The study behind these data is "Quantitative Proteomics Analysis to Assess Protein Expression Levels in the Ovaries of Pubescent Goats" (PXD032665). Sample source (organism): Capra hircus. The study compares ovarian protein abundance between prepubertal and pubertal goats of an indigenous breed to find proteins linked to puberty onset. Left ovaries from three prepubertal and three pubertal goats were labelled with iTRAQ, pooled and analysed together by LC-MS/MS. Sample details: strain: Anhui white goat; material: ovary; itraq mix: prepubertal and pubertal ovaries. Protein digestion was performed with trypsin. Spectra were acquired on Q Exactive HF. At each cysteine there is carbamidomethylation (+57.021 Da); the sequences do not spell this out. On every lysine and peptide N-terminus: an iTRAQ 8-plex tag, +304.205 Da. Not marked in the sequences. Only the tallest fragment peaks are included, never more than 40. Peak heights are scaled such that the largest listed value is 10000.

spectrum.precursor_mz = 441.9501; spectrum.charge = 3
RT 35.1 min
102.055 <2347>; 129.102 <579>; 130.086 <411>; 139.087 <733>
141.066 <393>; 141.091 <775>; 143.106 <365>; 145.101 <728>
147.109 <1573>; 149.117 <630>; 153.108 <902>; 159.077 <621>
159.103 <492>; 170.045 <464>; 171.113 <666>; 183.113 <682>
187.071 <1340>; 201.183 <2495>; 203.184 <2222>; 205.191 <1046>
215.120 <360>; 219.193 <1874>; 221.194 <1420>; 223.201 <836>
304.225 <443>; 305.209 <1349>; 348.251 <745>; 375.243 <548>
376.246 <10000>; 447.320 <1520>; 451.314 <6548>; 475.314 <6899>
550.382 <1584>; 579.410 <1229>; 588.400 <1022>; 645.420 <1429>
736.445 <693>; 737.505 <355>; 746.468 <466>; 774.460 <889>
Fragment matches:
y1 +K	451.314
y2 +V	550.382
y4 +GE	736.445
b1 +A	376.246
b2 +V	475.314
b3 +L	588.400
b4 +G	645.420
b5 +E	774.460
a1	348.251
a2	447.320
a5	746.468
int. GE-CO	159.077
int. LG	171.113
int. GE	187.071
immonium E	102.055
whole tag	305.209
First choice: AVLGEVK (confidence 0.99)
Modified residues: only the fixed ones
Elemental formula: C46[13C]14H106N14[15N]2O16
Calculated mass: 1322.8383 Da
Mass error: -7.4 ppm
Residues whose order the peaks leave open: none